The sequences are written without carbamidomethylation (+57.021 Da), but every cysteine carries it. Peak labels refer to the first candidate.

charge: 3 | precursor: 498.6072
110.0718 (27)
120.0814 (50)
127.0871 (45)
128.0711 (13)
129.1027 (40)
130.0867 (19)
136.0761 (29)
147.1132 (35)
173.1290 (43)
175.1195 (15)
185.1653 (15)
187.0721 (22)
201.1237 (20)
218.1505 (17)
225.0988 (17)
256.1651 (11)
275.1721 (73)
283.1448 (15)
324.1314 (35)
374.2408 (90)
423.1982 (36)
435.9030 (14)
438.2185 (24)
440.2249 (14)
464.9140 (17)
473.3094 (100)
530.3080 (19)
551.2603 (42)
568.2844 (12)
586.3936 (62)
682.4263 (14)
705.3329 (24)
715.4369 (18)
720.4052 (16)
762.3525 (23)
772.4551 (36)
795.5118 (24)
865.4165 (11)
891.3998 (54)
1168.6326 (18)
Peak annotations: 147.1132 -> y1 +K, 218.1505 -> y2 +A, 275.1721 -> y3 +G, 374.2408 -> y4 +V, 473.3094 -> y5 +V, 586.3936 -> y6 +I, 715.4369 -> y7 +E, 772.4551 -> y8 +G, 187.0721 -> b2 +AD, 324.1314 -> b3 +H, 423.1982 -> b4 +V, 551.2603 -> b5 +Q, 129.1027 -> y1-H2O, 130.0867 -> y1-NH3, 201.1237 -> y2-NH3, 705.3329 -> b6-NH3, 762.3525 -> b7-NH3, 891.3998 -> b8-NH3, 256.1651 -> internal VVG, 110.0718 -> imm. H
Peptide call: ADHVQK[Carbamyl]GEIVVGAK (fairly confident)
Chemical formula: C64H108N20O21 | Theoretical neutral mass: 1492.7998 Da | Mass error: -0.0 ppm | Matched intensity: 65% | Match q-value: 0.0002 | Measured neutral mass: 1492.800 Da

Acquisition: The sample was obtained from Enterobacter cloacae. Experimental condition: strain: ATCC 23355; material: cell lysate; extract: streptavidin enrichment of click-labelled proteins. Cleavage enzyme: trypsin. Acquisition instrument: Q Exactive Plus. Fragments with a clear isotope pattern were recalculated as singly charged ions.